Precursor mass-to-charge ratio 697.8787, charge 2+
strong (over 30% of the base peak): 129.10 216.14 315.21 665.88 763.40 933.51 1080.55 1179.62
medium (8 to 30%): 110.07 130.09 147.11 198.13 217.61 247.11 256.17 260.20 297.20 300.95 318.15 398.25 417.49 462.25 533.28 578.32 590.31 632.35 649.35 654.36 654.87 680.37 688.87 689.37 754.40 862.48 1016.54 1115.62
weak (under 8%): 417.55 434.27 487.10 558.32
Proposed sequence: SKVM[Oxidation]AVNAGSSSLK, confident
Formula: C57H103N17O21S
Theoretical neutral mass: 1393.7235 Da
Precursor mass error: +13.9 ppm
Backbone bonds with an ion: 11 of 13
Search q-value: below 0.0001
Observed mass: 1393.743 Da
Stretches of unproven order: G9-S10
Annotated peaks: y1 (147.11); y2 (260.20); y4 (434.27); y6 (578.32); y7 (649.35); y8 (763.40); y9 (862.48); y10 (933.51); y11 (1080.55); y12 (1179.62); y12++ (590.31); y13++ (654.36); b2 (216.14); b3 (315.21); b4 (462.25); b5 (533.28); b6 (632.35); y1-H2O (129.10); y1-NH3 (130.09); y11-CH4SO (1016.54); y12-CH4SO (1115.62); b2-H2O (198.13); b3-H2O (297.20); b4-CH4SO (398.25); precursor-CH4SO++ (665.88); precursor-H2O++ (688.87); precursor-NH3++ (689.37); internal VM[Oxidation] (247.11); internal VM[Oxidation]A (318.15); y13++ isotope (654.87)

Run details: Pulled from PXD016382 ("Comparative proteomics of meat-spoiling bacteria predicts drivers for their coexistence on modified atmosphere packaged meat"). For digestion, trypsin was used. Setup: Q Exactive HF-X, HCD.